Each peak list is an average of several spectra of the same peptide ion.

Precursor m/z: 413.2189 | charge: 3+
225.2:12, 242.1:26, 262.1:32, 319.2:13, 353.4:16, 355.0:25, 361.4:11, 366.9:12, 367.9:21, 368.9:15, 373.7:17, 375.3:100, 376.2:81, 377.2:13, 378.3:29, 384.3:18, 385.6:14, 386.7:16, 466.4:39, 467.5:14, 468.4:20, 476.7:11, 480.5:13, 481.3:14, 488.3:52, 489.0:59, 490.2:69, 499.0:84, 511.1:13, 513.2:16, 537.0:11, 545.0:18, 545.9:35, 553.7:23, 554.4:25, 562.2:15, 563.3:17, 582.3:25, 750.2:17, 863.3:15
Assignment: LGPSEHEIEVK 0.85
Elemental formula: C54H88N14O19
Cleavages seen: 3 of 10
Residues the ladder does not order: L1-S4, E5-E7, E9-K11
Peak identities:
355.0	b4
375.3	y3
488.3	y4
750.2	b7
863.3	b8

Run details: The sample analysed here came from Schizosaccharomyces pombe. The fragmentation method was CID. Fragment m/z values are accurate only to about 0.5.